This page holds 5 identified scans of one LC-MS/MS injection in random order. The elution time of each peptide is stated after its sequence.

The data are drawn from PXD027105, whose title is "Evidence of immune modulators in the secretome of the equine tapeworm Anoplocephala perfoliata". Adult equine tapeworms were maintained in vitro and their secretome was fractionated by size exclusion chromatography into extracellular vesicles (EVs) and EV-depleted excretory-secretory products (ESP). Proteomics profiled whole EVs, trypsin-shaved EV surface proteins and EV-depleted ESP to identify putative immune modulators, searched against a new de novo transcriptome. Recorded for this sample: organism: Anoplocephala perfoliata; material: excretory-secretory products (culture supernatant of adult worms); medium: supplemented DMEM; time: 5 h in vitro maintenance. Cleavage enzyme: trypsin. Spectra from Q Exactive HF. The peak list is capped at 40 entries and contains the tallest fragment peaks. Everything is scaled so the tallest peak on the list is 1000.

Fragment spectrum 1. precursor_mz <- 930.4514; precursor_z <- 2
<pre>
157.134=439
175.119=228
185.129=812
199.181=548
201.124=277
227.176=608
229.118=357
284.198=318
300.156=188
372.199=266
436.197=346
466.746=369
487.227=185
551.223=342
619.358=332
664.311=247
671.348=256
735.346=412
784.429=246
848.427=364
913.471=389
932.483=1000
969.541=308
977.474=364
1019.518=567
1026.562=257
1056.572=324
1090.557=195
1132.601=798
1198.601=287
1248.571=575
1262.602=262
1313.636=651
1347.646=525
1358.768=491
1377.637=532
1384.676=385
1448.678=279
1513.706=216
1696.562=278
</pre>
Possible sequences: {"ALVEANGDIELAIDNM(+15.99)R": 0.90}
Ions assigned:
y1 175.119
y3 436.197
y4 551.223
y5 664.311
y6 735.346
y7 848.427
y8 977.474
y9 1090.557
y11 1262.602
b2 185.129
b3 284.198
y3-64 372.199
y4-64 487.227
y6-64 671.348
y7-64 784.429
y8-64 913.471
y9-64 1026.562
y11-64 1198.601
a2 157.134
int(VEA) 300.156
Recorded at 19.2 min

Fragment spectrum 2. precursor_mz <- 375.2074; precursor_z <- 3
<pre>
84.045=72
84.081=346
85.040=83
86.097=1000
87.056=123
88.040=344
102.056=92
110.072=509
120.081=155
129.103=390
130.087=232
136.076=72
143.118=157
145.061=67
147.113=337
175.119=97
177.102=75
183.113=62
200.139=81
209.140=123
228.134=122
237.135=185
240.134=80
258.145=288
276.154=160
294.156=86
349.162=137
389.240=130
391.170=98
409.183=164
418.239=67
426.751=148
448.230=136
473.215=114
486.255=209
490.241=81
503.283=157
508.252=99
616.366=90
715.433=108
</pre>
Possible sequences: {"N(+0.98)GVHVINLEK": 0.98}
Ions assigned:
y1 147.113
y2 276.154
y3 389.240
y4 503.283
y5 616.366
y6 715.433
y7^2 426.751
b4 409.183
b5 508.252
y1-18 129.103
y1-17 130.087
y2-18 258.145
y4-17 486.255
y7-17^2 418.239
b4-18 391.170
b5-18 490.241
a1 88.040
a2 145.061
int(IN-28) 200.139
int(VH-28) 209.140
int(IN) 228.134
int(VH) 237.135
int(GVH) 294.156
E-18 immonium 84.045
K-17 immonium 84.081
L/I immonium 86.097
N immonium 87.056
E immonium 102.056
H immonium 110.072
Recorded at 15.2 min

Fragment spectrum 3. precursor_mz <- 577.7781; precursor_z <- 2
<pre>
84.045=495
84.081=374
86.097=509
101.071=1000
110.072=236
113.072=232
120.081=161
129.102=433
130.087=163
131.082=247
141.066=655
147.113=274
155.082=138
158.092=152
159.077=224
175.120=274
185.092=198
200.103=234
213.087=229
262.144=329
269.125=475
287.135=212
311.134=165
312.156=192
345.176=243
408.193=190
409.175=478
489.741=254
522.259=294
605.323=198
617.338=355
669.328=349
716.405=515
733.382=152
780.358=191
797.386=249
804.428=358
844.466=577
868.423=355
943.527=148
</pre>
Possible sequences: {"GTQAQFIM(+15.99)N(+0.98)K": 0.99}
Ions assigned:
y1 147.113
y3 409.175
y4 522.259
y5 669.328
y6 797.386
y7 868.423
b2 159.077
b3 287.135
y1-18 129.102
y1-17 130.087
y3-64 345.176
y6-64 733.382
y6-17 780.358
y7-64 804.428
b2-18 141.066
b3-18 269.125
a2 131.082
int(QA) 200.103
int(FIM(+15.99)) 408.193
Q-17 immonium 84.045
K-17 immonium 84.081
L/I immonium 86.097
Q immonium 101.071
F immonium 120.081
Recorded at 14.0 min

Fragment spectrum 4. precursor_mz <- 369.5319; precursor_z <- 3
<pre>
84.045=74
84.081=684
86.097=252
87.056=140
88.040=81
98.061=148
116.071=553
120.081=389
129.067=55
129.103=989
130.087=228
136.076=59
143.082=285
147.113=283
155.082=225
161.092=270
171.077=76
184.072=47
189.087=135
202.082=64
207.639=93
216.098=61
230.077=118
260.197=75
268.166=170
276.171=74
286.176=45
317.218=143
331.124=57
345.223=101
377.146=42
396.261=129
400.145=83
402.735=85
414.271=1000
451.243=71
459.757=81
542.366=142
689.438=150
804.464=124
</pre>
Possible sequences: {"STNDFKPGLK": 0.99}
Ions assigned:
y1 147.113
y2 260.197
y3 317.218
y4 414.271
y4^2 207.639
y5 542.366
y6 689.438
y6^2 345.223
y7 804.464
y7^2 402.735
y8^2 459.757
b2 189.087
y1-18 129.103
y1-17 130.087
y4-18 396.261
y8-17^2 451.243
b2-18 171.077
b4-18 400.145
a2 161.092
int(PG) 155.082
int(ND-28) 202.082
int(TN) 216.098
int(ND) 230.077
int(PGL) 268.166
int(FK) 276.171
int(TND) 331.124
int(NDF) 377.146
K-17 immonium 84.081
L/I immonium 86.097
N immonium 87.056
D immonium 88.040
F immonium 120.081
Recorded at 13.2 min

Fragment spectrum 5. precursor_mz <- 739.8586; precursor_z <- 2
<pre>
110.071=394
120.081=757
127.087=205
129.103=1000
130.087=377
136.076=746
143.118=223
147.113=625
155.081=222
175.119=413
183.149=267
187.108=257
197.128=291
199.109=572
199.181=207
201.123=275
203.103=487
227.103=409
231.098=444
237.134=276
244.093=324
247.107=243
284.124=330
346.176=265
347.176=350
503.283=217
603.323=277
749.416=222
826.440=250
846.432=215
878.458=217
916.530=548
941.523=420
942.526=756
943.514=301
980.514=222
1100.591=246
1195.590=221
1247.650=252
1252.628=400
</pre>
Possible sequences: {"PEGPGYEFVNEIK": 0.99}
Ions assigned:
y1 147.113
y4 503.283
y6 749.416
y7 878.458
y10 1195.590
y11 1252.628
b2 227.103
b3 284.124
y1-18 129.103
y1-17 130.087
a2 199.109
F immonium 120.081
Y immonium 136.076
Recorded at 18.1 min